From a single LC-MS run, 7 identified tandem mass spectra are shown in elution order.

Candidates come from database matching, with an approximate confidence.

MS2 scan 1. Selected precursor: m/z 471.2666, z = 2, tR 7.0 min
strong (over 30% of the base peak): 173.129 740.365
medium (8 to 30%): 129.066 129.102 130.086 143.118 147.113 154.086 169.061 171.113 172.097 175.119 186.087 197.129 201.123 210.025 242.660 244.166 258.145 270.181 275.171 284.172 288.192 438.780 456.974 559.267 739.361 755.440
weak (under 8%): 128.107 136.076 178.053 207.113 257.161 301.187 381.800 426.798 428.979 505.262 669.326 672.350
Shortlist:
- VAVIHQM[Oxidation]K [85%]
- VAVIHM[Oxidation]QK [5%]
Modifications: oxidation on M7 | Calculated mass: 940.5164 Da | Cleavages seen: 4 of 7 | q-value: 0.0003 | From protein: Elongation factor-like GTPase 1 (EFL1, Q7Z2Z2) | Position in protein: 715-722 | Observed mass: 940.519 Da
Fragment ions for the first candidate:
mz,ion
129.102,y1-H2O
130.086,y1-NH3
143.118,a2
147.113,y1
171.113,b2
270.181,b3
559.267,y4
672.350,y5

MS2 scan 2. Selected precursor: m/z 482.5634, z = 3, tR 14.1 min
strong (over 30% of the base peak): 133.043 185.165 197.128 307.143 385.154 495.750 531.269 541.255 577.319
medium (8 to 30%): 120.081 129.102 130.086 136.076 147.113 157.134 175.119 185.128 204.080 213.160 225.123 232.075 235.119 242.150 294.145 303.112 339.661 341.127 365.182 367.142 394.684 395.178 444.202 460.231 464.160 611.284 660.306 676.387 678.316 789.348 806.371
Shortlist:
- [Gln->pyro-Glu]-QLC[Carbamidomethyl]AALQHPHC[Carbamidomethyl]K [99%]
Modifications: cyclisation to pyroglutamate on the N-terminus, carbamidomethylation on C3 and carbamidomethylation on C11 | Calculated mass: 1444.6704 Da | Cleavages seen: 10 of 11 | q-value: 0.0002 | From protein: NACHT, LRR and PYD domains-containing protein 9 (NLRP9, Q7RTR0) | Position in protein: 875-886 | Observed mass: 1444.668 Da
Fragment ions:
mz,ion
129.102,y1-H2O
130.086,y1-NH3
133.043,immonium C(cam)
147.113,y1
157.134,int(AL-CO)
185.128,int(AL)
197.128,a2
204.080,int(C[Carbamidomethyl]A-CO)
225.123,b2
232.075,int(C[Carbamidomethyl]A)
235.119,int(HP)
242.150,int(LQ)
303.112,int(C[Carbamidomethyl]AA)
307.143,y2
339.661,y5²⁺
367.142,b3-H2O
385.154,b3
395.178,y6-NH3²⁺
444.202,y3
460.231,y7²⁺
495.750,y8²⁺
531.269,y9²⁺
541.255,y4
611.284,y10²⁺
678.316,y5
789.348,y6-NH3
806.371,y6

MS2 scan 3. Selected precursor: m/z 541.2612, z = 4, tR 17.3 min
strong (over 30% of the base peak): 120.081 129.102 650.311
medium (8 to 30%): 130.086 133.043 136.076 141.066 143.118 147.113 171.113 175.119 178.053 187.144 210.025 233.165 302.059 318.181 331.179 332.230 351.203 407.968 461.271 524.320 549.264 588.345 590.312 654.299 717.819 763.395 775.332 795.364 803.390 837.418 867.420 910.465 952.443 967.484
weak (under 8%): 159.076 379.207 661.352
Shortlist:
- IQHLEFSC[Carbamidomethyl]SEKEQEIER [90%]
Modifications: carbamidomethylation on C8 | Calculated mass: 2161.0110 Da | Cleavages seen: 4 of 16 | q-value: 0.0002 | From protein: Voltage-gated hydrogen channel 1 (HVCN1, Q96D96) | Position in protein: 242-258 | Observed mass: 2161.016 Da
Fragment ions:
mz,ion
120.081,immonium F
133.043,immonium C(cam)
175.119,y1
379.207,b3
654.299,y10²⁺
803.390,y6
837.418,b7-H2O
952.443,y15-NH3²⁺

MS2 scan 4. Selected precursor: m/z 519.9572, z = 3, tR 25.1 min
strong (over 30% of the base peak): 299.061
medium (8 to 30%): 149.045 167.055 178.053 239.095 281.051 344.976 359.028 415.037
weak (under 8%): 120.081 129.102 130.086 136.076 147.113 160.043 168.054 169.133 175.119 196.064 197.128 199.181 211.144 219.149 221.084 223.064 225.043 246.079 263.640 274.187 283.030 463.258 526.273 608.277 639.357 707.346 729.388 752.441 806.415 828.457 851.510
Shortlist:
- AGHDQVVVLLHDVR [90%]
Modifications: none | Calculated mass: 1556.8423 Da | Cleavages seen: 7 of 13 | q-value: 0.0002 | From protein: Cytochrome b-245 chaperone 1 (CYBC1, Q9BQA9) | Position in protein: 95-108 | Observed mass: 1556.850 Da
Fragment ions:
mz,ion
175.119,y1
263.640,y4²⁺
274.187,y2
526.273,y4
608.277,b6
639.357,y5
707.346,b7
752.441,y6
806.415,b8
851.510,y7

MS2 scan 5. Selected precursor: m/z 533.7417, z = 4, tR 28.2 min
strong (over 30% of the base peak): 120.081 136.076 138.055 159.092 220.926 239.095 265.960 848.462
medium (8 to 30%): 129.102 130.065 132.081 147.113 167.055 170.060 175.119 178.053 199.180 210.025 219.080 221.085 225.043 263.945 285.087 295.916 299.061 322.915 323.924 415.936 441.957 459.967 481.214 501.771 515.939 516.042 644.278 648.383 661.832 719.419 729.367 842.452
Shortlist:
- WDC[Carbamidomethyl]SNFTNQHLGTHTWK [90%]
Modifications: carbamidomethylation on C3 | Calculated mass: 2130.9330 Da | Cleavages seen: 4 of 16 | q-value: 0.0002 | From protein: F-box/WD repeat-containing protein 12 (FBXW12, Q6X9E4) | Position in protein: 50-66 | Observed mass: 2130.938 Da
Fragment ions:
mz,ion
120.081,immonium F
129.102,y1-H2O
147.113,y1
159.092,immonium W
661.832,y11²⁺
729.367,y6
842.452,y7

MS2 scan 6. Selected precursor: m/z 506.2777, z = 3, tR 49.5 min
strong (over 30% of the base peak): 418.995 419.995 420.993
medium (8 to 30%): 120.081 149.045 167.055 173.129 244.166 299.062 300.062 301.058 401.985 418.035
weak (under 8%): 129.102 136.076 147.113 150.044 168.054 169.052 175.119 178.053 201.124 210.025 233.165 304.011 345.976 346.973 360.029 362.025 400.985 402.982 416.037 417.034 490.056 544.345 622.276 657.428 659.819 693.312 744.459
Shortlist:
- SQNVMAAASIANIVK [90%]
Modifications: none | Calculated mass: 1515.8079 Da | Cleavages seen: 4 of 14 | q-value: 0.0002 | From protein: T-complex protein 1 subunit alpha (TCP1, P17987) | Position in protein: 19-33 | Observed mass: 1515.811 Da
Fragment ions:
mz,ion
129.102,y1-H2O
147.113,y1
544.345,y5
657.428,y6
744.459,y7

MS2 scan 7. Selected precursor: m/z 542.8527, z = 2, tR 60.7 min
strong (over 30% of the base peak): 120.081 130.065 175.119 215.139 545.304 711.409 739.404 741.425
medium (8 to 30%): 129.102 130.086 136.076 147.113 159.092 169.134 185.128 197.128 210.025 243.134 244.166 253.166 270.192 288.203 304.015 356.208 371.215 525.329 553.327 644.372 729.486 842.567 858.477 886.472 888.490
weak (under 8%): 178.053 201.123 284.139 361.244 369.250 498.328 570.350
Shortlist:
- ELIGLVVLTK [90%]
Modifications: none | Calculated mass: 1083.6903 Da | Cleavages seen: 4 of 9 | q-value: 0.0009 | From protein: Piwi-like protein 1 (PIWIL1, Q96J94) | Position in protein: 302-311 | Observed mass: 1083.691 Da
Fragment ions:
mz,ion
129.102,y1-H2O
130.086,y1-NH3
147.113,y1
215.139,a2
243.134,b2
361.244,y3
729.486,y7
842.567,y8
Probably mixed in: IRPWWFPVQELR, charge 3, m/z 542.97; its peaks: y1 175.119, b2 270.192, y2 288.203, y4 545.304, b4 553.327, y5 644.372, b5 739.404, y6 741.425, b6 886.472, y7 888.490

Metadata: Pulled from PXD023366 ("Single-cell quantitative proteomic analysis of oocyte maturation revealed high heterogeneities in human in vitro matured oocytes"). Sample origin: Homo sapiens. Recorded for this sample: material: oocyte (single cell); time: metaphase II; treatment: in vivo maturation. Digestion protease: trypsin. Fragment spectra were generated by HCD and measured on Q Exactive HF.